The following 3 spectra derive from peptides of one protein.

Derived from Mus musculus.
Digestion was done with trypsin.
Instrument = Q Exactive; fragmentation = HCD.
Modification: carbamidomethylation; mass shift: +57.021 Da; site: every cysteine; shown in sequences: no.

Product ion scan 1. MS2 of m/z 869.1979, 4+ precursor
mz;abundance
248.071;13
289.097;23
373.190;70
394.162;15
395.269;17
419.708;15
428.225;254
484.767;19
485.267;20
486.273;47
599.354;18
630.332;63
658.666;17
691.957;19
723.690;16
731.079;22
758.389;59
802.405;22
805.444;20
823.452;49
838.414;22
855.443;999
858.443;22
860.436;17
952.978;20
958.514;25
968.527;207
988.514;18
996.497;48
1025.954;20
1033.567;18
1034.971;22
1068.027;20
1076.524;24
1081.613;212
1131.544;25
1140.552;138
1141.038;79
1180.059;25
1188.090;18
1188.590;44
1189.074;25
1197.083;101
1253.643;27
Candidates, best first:
1) VICILSHPIK(gg)NTNDANSCQIIIPQNQVNR - 0.99
What each peak is: 855.44 y7, 428.23 y7^2, 1081.61 y9, 968.53 y8, 1140.55 b19^2, 1197.08 b20^2, 373.19 b3, 630.33 y5, 758.39 y6, 823.45 b7, 996.50 b17^2, 486.27 b4, 1188.59 b20-17^2, 1253.64 b21^2, 1131.54 b19-18^2, 1076.52 b18^2, 289.10 internal CQ, 838.41 y7-17, 952.98 b16^2, 485.27 y8^2 isotope, 805.44 b7-18, 484.77 y8^2, 1188.09 b20-18^2, 599.35 b5, 1033.57 b9, 860.44 b14^2, 419.71 y7-17^2, 248.07 internal SC

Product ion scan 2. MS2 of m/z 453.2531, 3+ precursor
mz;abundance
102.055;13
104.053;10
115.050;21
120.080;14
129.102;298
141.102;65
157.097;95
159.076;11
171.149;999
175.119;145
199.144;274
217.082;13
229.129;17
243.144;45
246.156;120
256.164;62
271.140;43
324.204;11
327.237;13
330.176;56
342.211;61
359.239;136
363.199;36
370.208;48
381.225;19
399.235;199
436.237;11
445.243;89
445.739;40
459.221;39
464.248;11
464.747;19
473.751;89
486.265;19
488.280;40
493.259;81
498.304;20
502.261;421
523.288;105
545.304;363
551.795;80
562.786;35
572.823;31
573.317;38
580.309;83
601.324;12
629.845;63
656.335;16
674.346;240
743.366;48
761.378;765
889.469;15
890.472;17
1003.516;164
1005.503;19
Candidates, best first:
1) VVGVK(gg)SEGEIAR - 0.99
What each peak is: 171.15 a2, 761.38 y7, 502.26 y8^2, 545.30 y5, 129.10 internal VG-28, 199.14 b2, 674.35 y6, 399.24 internal GVK(gg), 1003.52 y8, 175.12 y1, 359.24 y3, 246.16 y2, 157.10 internal VG, 580.31 y10^2, 493.26 y8-18^2, 551.80 y9^2, 629.85 y11^2, 256.16 b3, 342.21 y3-17, 330.18 internal K(gg)S, 743.37 y7-18, 488.28 y4, 459.22 internal K(gg)SE, 498.30 internal VGVK(gg), 486.27 internal GVK(gg)S, 229.13 y2-17, 656.34 y6-18, 217.08 internal SE, 102.06 immonium E

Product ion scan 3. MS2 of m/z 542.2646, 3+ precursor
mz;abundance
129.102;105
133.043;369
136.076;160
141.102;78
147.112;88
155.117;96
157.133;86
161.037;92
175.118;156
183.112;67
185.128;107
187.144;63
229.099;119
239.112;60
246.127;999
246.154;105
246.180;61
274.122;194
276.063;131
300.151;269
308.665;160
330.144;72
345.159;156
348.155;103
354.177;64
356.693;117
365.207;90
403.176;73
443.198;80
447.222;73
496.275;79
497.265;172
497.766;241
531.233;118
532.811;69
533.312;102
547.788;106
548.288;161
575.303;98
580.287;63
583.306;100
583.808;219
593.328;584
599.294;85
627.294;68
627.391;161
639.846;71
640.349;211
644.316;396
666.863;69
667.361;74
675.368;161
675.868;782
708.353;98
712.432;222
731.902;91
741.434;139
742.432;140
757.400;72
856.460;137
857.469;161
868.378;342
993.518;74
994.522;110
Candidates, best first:
1) CK(gg)QLICDPSYVK - 0.99
What each peak is: 593.33 y5, 644.32 b4, 133.04 a1, 868.38 y7, 136.08 immonium Y, 531.23 b3, 129.10 y1-18, 348.16 internal PSY, 708.35 y6, 147.11 y1, 496.28 y4, 447.22 internal PSYV, 403.18 b2, 330.14 internal PSY-18, 757.40 b5, 627.29 b4-17, 246.18 y2

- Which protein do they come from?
  Rab GDP dissociation inhibitor beta (Gdi2, Q61598).

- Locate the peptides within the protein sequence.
  VVGVKSEGEIAR (265-276), CKQLICDPSYVK (277-288), VICILSHPIKNTNDANSCQIIIPQNQVNR (300-328).

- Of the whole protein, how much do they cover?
  12% coverage, from 53 of 445 residues.